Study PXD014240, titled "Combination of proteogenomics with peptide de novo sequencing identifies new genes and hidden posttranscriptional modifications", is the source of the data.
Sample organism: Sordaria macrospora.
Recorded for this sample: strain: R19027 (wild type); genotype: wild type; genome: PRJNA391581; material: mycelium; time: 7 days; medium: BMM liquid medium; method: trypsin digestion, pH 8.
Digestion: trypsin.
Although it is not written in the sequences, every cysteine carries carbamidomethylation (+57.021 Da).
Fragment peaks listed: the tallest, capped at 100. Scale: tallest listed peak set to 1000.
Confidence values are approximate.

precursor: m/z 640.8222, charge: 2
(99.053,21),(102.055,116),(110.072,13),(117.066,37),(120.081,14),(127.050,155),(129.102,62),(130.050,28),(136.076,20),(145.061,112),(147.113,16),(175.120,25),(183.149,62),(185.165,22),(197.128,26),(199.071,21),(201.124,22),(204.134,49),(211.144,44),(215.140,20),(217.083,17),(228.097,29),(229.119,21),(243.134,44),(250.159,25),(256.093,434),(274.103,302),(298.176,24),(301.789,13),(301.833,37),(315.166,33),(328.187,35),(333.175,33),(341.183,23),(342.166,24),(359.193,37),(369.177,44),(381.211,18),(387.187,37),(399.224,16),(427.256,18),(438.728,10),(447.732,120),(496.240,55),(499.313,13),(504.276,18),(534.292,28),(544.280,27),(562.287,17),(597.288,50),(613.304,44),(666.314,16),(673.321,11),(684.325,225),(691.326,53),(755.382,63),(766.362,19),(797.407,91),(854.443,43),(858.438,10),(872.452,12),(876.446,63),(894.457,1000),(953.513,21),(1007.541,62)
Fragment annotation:
147.113  y1+ +K
204.134  y2+ +G
333.175  y3+ +Q[Deamidated]
496.240  y4+ +Y
597.288  y5+ +T
684.325  y6+ +S
797.407  y7+ +L
894.457  y8+ +P
447.732  y8++
1007.541  y9+ +L
504.276  y9++
145.061  b2+ +GS
274.103  b3+ +E
387.187  b4+ +L
129.102  y1-H2O+
315.166  y3-H2O+
666.314  y6-H2O+
876.446  y8-H2O+
438.728  y8-H2O++
127.050  b2-H2O+
256.093  b3-H2O+
369.177  b4-H2O+
117.066  a2+
359.193  a4+
183.149  internal LP-CO
199.071  internal SE-H2O
201.124  internal LS
211.144  internal LP
215.140  internal EL-CO
217.083  internal SE
243.134  internal EL
298.176  internal PLS
399.224  internal PLST
562.287  internal PLSTY
691.326  internal PLSTYQ[Deamidated]
102.055  E immonium
136.076  Y immonium
ID: GSELPLSTYQ[Deamidated]GK
Reliability: firm
Next best: none close
Elemental formula: C56H89N13O21
Calculated monoisotopic mass: 1279.6296 Da
Precursor mass error: +0.2 ppm
Bond coverage: 10 of 11
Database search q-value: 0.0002
Protein's organism: Sordaria macrospora
Measured neutral mass: 1279.630 Da
Order taken from the database: G1-S2